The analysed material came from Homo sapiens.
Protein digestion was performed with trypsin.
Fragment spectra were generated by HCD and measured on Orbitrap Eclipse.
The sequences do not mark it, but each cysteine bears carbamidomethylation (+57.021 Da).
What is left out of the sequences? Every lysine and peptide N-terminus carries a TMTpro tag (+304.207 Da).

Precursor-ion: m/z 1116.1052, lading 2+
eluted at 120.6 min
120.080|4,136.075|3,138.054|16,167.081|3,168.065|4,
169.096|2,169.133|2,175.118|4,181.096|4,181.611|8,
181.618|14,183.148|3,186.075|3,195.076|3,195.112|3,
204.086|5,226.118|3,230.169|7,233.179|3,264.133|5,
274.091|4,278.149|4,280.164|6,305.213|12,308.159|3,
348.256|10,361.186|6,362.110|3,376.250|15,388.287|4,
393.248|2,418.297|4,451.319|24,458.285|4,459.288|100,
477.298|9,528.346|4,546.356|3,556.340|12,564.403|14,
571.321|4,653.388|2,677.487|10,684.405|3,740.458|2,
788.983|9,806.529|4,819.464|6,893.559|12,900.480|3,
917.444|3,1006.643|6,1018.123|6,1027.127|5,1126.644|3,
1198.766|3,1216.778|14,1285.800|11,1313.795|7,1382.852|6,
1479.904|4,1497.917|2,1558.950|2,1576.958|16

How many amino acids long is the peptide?
It contains 14 residues.

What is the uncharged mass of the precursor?
2230.196 Da, the result of (m/z minus 1.00728) times 2.

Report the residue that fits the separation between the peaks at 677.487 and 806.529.
Delta = 129.042; match: glutamate (E) (residue mass 129.043).

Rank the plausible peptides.
AT[Phospho]PPPS[Phospho]PLLSELLK
Conf.: very strong, 99%

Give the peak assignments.
451.319 = y1, 564.403 = y2, 677.487 = y3, 806.529 = y4, 893.559 = y5, 1006.643 = y6, 1216.778 = y8, 376.250 = b1, 1198.766 = y8-18, 1285.800 = y9-98, 1382.852 = y10-98, 1479.904 = y11-98, 740.458 = y11-98(2+), 1576.958 = y12-98, 788.983 = y12-98(2+), 459.288 = b2-98, 556.340 = b3-98, 653.388 = b4-98, 917.444 = b6-98, 348.256 = a1, 195.112 = internal PP, 362.110 = internal PPS[Phospho], 305.213 = tag ion

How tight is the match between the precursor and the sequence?
Calc. m/z 1116.1029, error +2.1 ppm.

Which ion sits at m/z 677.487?
mz=677.487; ion=y3; description=the last 3 residues (LLK), charge 1+

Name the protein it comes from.
Isoform 2 of Bromodomain-containing protein 8 (BRD8, Q9H0E9-2), residues 263 to 276 (not unique: other genes encoding it, 2).

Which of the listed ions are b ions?
b1.